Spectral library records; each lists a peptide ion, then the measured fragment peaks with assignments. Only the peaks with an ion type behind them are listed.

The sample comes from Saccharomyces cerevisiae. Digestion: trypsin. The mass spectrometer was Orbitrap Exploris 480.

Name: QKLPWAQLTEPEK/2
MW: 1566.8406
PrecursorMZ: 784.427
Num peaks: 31
101.0711 30 a1+
129.1021 206 y1-H2O+
147.1140 79 y1+
227.1034 33 internal-EP
239.1517 229 b2-H2O+
240.1341 241 b2-NH3+
256.1447 42 internal-PW-CO
257.1601 106 b2+
276.1580 28 y2+
284.1389 51 internal-PW
352.2344 104 b3-H2O+
353.2192 127 b3-NH3+
370.2450 400 b3+
373.2068 190 y3+
483.2344 94 internal-PWAQ
596.3175 69 internal-PWAQL
599.8109 187 y10++
603.3025 65 y5+
656.3516 34 y11++
697.3689 37 internal-PWAQLT
716.3812 62 y6+
775.4140 238 prec-H2O++
775.9063 124 prec-NH3++
844.4357 56 y7+
915.4814 192 y8+
1101.5609 112 y9+
1177.6340 67 b10-H2O+
1178.6021 41 b10-NH3+
1180.6132 40 y10-H2O+
1198.6128 999 y10+
1311.6951 200 y11+
Assignment confidence: secure

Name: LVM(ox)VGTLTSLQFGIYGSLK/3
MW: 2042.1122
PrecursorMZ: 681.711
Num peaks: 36
101.0710 236 imm Q
120.0809 480 imm F
129.1019 80 y1-H2O+
130.0862 69 y1-NH3+
136.0757 126 imm Y
147.1129 110 y1+
173.1285 172 internal-SL-CO
185.1651 245 a2+
201.1227 109 internal-SL
213.1594 156 b2+
219.1165 70 internal-VM(ox)-CO
242.1505 141 internal-LQ
247.1102 122 internal-VM(ox)
260.1956 88 y2+
308.1242 62 internal-YGS
347.2290 101 y3+
360.1957 327 b3+
404.2511 303 y4+
459.2634 94 b4+
497.7730 131 y9-H2O++
516.2882 61 b5+
567.3128 563 y5+
599.3234 209 b6-H2O+
617.3324 263 b6+
712.4063 207 b7-H2O+
730.4170 189 b7+
737.4184 999 y7+
813.4529 125 b8-H2O+
866.4739 60 y8-H2O+
884.4881 998 y8+
900.4890 117 b9-H2O+
994.5315 81 y9-H2O+
995.5240 377 y9-NH3+
1012.5447 353 y9+
1125.6282 83 y10+
1212.6593 74 y11+
Assignment confidence: secure

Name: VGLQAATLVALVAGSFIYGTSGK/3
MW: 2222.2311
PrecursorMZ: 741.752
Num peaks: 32
120.0815 285 imm F
129.1030 73 a2+
143.1188 82 internal-GL-CO
171.1136 111 internal-GL
204.1344 59 y2+
284.1980 75 internal-LVA
291.1676 226 y3+
348.1948 57 internal-SFI
392.2155 129 y4+
431.2251 124 y5-H2O+
449.2360 411 y5+
469.2784 69 b5+
540.3155 89 b6+
594.2923 81 y6-H2O+
612.2960 674 y6+
623.3527 154 b7-H2O+
725.3885 373 y7+
726.4092 62 y15-H2O++
736.4355 346 b8-H2O+
737.4288 124 b8-NH3+
754.4448 529 b8+
853.5168 421 b9+
872.4479 174 y8+
906.5392 232 b10-H2O+
924.5503 706 b10+
959.4832 255 y9+
998.5066 115 y10-H2O+
999.4899 71 y10-NH3+
1016.5041 999 y10+
1037.6359 186 b11+
1087.5392 962 y11+
1186.6219 315 y12+
Assignment confidence: secure

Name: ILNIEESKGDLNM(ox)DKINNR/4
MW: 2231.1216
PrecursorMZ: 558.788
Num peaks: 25
102.0550 163 imm E
199.1807 989 a2+
200.1396 999 internal-LN-CO
227.1762 295 b2+
228.1340 627 internal-LN
341.2169 151 b3+
403.2033 208 y3+
516.2914 327 y4+
567.2898 206 y9++
593.6165 328 y15+++
621.3119 201 y11-CH4SO++
631.3089 241 y16+++
644.3856 269 y5+
653.3187 304 y11++
669.3264 396 y17+++
685.3655 168 y12-CH4SO++
717.3665 228 y12++
728.8832 159 y13-CH4SO++
760.8734 285 y13++
793.4003 259 y14-CH4SO++
825.4043 296 y14++
857.9171 689 y15-CH4SO++
881.4201 205 y15-NH3++
889.9091 544 y15++
946.4633 187 y16++
Assignment confidence: secure